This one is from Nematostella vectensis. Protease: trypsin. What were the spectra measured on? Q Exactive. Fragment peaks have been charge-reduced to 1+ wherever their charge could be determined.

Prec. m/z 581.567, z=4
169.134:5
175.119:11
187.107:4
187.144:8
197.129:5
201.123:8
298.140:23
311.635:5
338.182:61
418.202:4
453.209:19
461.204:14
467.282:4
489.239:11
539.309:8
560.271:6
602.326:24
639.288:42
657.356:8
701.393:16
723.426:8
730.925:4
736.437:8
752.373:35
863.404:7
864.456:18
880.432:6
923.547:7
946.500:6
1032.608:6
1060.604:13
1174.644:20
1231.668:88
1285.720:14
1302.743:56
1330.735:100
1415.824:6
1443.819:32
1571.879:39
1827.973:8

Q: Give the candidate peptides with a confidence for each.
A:
1. RPWVLASLHNGVIQLWDYR (firm, 99%)

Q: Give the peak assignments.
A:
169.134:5 unassigned
175.119:11 y1
187.107:4 unassigned
187.144:8 unassigned
197.129:5 unassigned
201.123:8 internal SL
298.140:23 unassigned
311.635:5 y4-NH3^2+
338.182:61 y2
418.202:4 unassigned
453.209:19 y3
461.204:14 unassigned
467.282:4 unassigned
489.239:11 unassigned
539.309:8 b4
560.271:6 unassigned
602.326:24 unassigned
639.288:42 y4
657.356:8 b12-NH3^2+
701.393:16 unassigned
723.426:8 b6
730.925:4 unassigned
736.437:8 unassigned
752.373:35 y5
863.404:7 y6-NH3
864.456:18 unassigned
880.432:6 y6
923.547:7 b8
946.500:6 unassigned
1032.608:6 a9
1060.604:13 b9
1174.644:20 b10
1231.668:88 b11
1285.720:14 unassigned
1302.743:56 a12
1330.735:100 b12
1415.824:6 a13
1443.819:32 b13
1571.879:39 b14
1827.973:8 unassigned

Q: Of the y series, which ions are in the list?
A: y1, y2, y3, y4, y5 and y6.

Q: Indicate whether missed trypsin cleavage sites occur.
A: Zero.

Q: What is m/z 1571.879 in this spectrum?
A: What appears at m/z 1571.879 is b14, namely the first 14 residues (RPWVLASLHNGVIQ), charge 1+.

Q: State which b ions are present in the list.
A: b4, b6, b8, b9, b10, b11, b12, b13 and b14.